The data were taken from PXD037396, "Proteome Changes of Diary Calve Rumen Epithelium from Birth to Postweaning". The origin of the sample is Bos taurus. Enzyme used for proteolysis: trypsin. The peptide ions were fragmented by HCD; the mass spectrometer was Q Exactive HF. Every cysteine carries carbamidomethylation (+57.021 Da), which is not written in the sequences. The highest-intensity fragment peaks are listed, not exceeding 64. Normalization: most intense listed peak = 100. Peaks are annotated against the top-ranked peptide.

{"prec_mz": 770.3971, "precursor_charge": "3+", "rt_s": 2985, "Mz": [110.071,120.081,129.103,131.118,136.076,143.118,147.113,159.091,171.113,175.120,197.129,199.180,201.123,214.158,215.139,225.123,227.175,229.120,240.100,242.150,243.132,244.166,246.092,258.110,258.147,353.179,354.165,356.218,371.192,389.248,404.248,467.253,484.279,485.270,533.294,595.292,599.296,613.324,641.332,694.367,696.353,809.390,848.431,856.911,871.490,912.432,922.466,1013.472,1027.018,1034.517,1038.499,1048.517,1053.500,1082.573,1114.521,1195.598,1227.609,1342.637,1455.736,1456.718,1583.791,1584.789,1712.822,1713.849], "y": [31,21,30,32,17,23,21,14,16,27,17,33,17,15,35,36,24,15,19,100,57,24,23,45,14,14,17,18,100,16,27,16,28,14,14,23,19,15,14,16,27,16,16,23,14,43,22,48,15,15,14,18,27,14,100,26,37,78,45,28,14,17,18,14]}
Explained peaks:
m/z 147.113: y1 +K
m/z 404.248: y3 +KE
m/z 533.294: y4 +E
m/z 696.353: y5 +Y
m/z 912.432: y7 +SE
m/z 1013.472: y8 +T
m/z 1114.521: y9 +T
m/z 1227.609: y10 +I
m/z 1342.637: y11 +D
m/z 1455.736: y12 +L
m/z 1583.791: y13 +Q
m/z 1712.822: y14 +E
m/z 856.911: y14(2+)
m/z 1034.517: y17(2+) +EII
m/z 242.150: b2 +IQ
m/z 371.192: b3 +E
m/z 484.279: b4 +I
m/z 1082.573: b9
m/z 129.103: y1-H2O
m/z 258.147: y2-H2O
m/z 225.123: b2-NH3
m/z 353.179: b3-H2O
m/z 354.165: b3-NH3
m/z 467.253: b4-NH3
m/z 214.158: a2
m/z 197.129: int(IT-H2O)
m/z 199.180: int(II-CO)
m/z 201.123: int(LD-CO)
m/z 215.139: int(IT)
m/z 227.175: int(II)
m/z 229.120: int(LD)
m/z 240.100: int(QE-H2O)
m/z 243.132: int(EI)
m/z 258.110: int(QE)
m/z 356.218: int(EII)
m/z 136.076: Y immonium
m/z 1584.789: y13+i
Best match: IQEIIEQLDITTSEYEKEK
Est. probability: 99%
Mods: none; Formula: C101H165N23O38; Calculated monoisotopic mass: 2308.1686 Da; Error: +0.4 ppm; Measured neutral mass: 2308.169 Da